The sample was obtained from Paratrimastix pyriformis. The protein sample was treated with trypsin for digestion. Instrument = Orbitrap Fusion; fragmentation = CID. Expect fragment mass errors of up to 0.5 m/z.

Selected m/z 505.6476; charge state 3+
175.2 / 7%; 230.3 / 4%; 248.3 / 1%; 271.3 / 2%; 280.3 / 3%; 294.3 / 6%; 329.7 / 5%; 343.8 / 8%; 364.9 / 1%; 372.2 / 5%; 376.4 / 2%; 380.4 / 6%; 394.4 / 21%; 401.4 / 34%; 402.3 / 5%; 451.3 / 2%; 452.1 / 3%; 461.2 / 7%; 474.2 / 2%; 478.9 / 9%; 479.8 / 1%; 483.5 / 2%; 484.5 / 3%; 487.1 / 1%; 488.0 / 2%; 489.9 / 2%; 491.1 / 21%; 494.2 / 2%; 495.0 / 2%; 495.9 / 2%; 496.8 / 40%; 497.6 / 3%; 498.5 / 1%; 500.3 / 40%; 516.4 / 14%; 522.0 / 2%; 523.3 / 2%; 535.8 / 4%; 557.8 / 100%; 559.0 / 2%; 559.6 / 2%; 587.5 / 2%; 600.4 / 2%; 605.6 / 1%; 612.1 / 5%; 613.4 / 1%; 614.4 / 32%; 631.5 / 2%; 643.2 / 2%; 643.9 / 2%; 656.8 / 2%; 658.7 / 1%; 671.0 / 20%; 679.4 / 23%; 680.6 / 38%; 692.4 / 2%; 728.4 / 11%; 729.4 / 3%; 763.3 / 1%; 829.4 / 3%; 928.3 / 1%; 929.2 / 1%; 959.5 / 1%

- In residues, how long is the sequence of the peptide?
  Length: 9 residues.

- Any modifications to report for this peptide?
  Yes. Mods: a TMT 6/10/11-plex tag on the N-terminus and a TMT 6/10/11-plex tag on K1.

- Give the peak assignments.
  {"y1 +R": 175.2, "y3 +IL": 401.4, "y4 +D": 516.4, "y6 +PD": 728.4, "y7 +T": 829.4, "b1²⁺ +(tmt)-K(tmt)": 294.3, "b2²⁺ +V": 343.8, "b3²⁺ +T": 394.4, "b6²⁺ +PDD": 557.8, "b7²⁺ +I": 614.4, "b8²⁺ +L": 671.0, "y2-NH3": 271.3, "a1": 559.6, "y3 13C": 402.3, "y6 13C": 729.4}

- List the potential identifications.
  (tmt)-K(tmt)VTPDDILR
Probability correct: 0.99

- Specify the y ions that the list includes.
  y1, y3, y4, y6 and y7.